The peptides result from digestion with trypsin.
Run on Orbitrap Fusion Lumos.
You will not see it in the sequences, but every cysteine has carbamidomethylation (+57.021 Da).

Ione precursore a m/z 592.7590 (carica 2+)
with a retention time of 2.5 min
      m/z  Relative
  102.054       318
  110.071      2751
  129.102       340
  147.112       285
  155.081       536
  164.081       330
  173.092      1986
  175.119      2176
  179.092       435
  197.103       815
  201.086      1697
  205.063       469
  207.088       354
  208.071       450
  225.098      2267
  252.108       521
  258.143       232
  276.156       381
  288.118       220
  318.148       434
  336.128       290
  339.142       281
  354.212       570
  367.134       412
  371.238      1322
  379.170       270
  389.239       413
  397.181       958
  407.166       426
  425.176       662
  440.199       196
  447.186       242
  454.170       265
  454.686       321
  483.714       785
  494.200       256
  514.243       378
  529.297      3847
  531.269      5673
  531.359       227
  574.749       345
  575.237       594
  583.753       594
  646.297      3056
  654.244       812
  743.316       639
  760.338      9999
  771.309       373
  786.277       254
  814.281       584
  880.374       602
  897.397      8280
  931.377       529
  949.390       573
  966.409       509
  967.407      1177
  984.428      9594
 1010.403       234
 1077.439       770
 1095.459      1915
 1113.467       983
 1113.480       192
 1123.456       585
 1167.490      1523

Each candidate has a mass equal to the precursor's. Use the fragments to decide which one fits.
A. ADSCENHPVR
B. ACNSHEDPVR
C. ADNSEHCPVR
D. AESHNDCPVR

It's D: AESHNDCPVR. Looking at matched b and y ions, we get 5 for A, 5 for B, 7 for C and 14 for D.

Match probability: 99%
Annotated peaks:
- y1, 175.12
- y3, 371.24
- y4, 531.27
- y5, 646.30
- y6, 760.34
- y7, 897.40
- y8, 984.43
- y9, 1113.48
- b2, 201.09
- b3, 288.12
- b4, 425.18
- b6, 654.24
- b7, 814.28
- b9, 1010.40
- y3-NH3, 354.21
- y4-NH3, 514.24
- y6-NH3, 743.32
- y7-NH3, 880.37
- y7-H2O^2, 440.20
- y8-H2O, 966.41
- y8-NH3, 967.41
- y8-H2O^2, 483.71
- y9-H2O, 1095.46
- b4-H2O, 407.17
- a2, 173.09
- a4, 397.18
- a7, 786.28
- p-H2O^2, 583.75
- SH-CO internal, 197.10
- SH-H2O internal, 207.09
- SH internal, 225.10
- HN internal, 252.11
- SHN internal, 339.14
- HND internal, 367.13
- SHND internal, 454.17
- imm. E, 102.05
- imm. H, 110.07